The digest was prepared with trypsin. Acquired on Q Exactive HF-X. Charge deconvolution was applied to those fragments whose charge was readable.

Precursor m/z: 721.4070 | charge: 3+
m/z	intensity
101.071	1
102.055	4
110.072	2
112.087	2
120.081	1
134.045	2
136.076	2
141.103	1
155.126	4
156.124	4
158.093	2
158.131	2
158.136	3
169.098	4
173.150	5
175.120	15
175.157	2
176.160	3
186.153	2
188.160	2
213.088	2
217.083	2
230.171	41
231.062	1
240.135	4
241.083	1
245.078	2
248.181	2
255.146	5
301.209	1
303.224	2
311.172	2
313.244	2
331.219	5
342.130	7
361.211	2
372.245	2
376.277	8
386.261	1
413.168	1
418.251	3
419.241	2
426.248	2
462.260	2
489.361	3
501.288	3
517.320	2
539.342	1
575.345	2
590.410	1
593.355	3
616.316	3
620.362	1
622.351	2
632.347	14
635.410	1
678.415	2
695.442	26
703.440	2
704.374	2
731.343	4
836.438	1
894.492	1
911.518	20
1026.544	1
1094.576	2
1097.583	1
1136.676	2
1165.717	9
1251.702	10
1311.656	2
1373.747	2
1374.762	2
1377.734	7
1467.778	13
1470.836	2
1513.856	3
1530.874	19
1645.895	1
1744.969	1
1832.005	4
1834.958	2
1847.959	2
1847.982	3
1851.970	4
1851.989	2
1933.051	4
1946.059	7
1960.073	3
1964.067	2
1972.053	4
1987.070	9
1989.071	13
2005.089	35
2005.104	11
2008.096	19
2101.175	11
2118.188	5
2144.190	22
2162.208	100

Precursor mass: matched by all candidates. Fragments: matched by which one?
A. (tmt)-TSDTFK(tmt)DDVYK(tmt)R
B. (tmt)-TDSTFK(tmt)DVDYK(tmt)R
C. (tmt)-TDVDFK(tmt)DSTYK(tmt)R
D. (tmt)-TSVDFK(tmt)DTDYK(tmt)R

(D)
Series b and y, matched ions: 7 for A, 5 for B, 6 for C and 15 for D.

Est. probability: 0.99
Interpreted peaks:
Imm-R-17	112.087
Imm-F	120.081
Imm-Y	136.076
y(1)-17	158.093
y(1)	175.120
intact tag	230.171
a(1)	303.224
b(1)	331.219
b(2)	418.251
b(3)	517.320
int DFK(tmt)	620.362
b(4)	632.347
y(3)-17	678.415
y(3)	695.442
y(5)-17	894.492
y(5)	911.518
y(6)	1026.544
b(6)	1136.676
b(7)	1251.702
b(9)	1467.778
y(8)-17	1513.856
y(8)	1530.874
y(9)	1645.895
y(10)	1744.969
y(11)	1832.005
precursor	2162.208